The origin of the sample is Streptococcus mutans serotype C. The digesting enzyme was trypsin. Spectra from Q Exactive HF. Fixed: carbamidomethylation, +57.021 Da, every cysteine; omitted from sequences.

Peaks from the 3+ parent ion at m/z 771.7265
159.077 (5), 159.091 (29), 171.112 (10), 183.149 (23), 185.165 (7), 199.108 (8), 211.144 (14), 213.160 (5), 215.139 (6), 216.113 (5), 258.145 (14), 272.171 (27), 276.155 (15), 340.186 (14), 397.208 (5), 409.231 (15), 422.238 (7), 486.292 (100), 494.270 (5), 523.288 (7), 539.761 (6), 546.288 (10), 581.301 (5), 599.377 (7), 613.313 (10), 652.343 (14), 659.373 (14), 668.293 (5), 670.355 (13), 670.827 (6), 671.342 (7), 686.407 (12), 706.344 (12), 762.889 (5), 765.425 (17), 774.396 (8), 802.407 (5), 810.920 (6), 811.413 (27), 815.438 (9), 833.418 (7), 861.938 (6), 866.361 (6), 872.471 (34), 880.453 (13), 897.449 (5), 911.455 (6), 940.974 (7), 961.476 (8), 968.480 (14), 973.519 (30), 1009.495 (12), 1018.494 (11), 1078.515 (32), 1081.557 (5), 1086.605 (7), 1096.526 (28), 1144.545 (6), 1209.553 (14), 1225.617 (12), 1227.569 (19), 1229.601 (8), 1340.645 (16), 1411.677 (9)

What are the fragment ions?
y2 +EK	276.155
y4 +PI	486.292
y5 +I	599.377
y6 +S	686.407
y8 +GE	872.471
y9 +T	973.519
y10 +L	1086.605
b2 +VL	213.160
b5 +SGH	494.270
b6 +S	581.301
b7 +A	652.343
b8 +I	765.425
b9 +D	880.453
b10 +E	1009.495
b11 +S	1096.526
b12 +M	1227.569
b13 +L	1340.645
b13++	670.827
y2-H2O	258.145
b11-H2O	1078.515
b11-H2O++	539.761
b12-H2O	1209.553
a2	185.165
int SA	159.077
int IP-CO	183.149
int IP	211.144
int LT	215.139
int PIE	340.186

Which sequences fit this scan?
VLSGHSAIDESMLTGESIPIEK, probability 99%

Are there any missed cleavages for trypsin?
There are none.

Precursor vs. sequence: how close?
m/z calculated: 771.7263. Resulting error: +0.3 ppm.

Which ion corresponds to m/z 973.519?
m/z 973.519 is identified as y9, representing the last 9 residues (TGESIPIEK), charge 1+.

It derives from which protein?
Copper-exporting P-type ATPase (IGS65_005740, A0AAX1K0A7), residues 272 to 293 (other genes whose proteins hold it: 1).